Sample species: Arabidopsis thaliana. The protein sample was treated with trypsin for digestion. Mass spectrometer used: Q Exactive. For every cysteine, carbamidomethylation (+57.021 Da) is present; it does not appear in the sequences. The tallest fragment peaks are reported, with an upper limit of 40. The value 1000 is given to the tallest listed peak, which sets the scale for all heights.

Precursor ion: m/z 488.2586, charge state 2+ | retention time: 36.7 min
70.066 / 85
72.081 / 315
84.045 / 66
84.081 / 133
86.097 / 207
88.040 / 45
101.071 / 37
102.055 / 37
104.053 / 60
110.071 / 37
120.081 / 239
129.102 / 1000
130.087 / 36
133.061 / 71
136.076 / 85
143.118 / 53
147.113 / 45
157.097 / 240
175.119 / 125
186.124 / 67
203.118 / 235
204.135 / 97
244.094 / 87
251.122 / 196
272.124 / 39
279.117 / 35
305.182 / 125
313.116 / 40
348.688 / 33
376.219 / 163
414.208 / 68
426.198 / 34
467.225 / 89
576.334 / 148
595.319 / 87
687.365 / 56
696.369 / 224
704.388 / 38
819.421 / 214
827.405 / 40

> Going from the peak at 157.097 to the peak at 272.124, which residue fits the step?
Peak-to-peak difference 115.027; matches aspartate (D), residue mass 115.027.

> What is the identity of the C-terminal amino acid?
Lysine, symbol K.

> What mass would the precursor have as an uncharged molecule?
Applying (m/z − 1.00728) × 2 yields 974.503 Da.

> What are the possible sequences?
GVDQSIATGK 0.99

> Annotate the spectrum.
Imm-V = 72.081; Imm-Q-NH3 = 84.045; Imm-K-NH3 = 84.081; Imm-L/I = 86.097; Imm-D = 88.040; Imm-Q = 101.071; a2+ = 129.102; y1-NH3+ = 130.087; y1+ = 147.113; b2+ = 157.097; y2-H2O+ = 186.124; y2+ = 204.135; internal-DQ = 244.094; b3+ = 272.124; y3+ = 305.182; y4+ = 376.219; y6+ = 576.334; y7-NH3+ = 687.365; y7+ = 704.388; y8+ = 819.421
Probable co-eluting peptide: FMTKYER (2+), giving y1+ = 175.119; b2+ = 279.117; y3+ = 467.225; y4+ = 595.319; y5+ = 696.369; y6+ = 827.405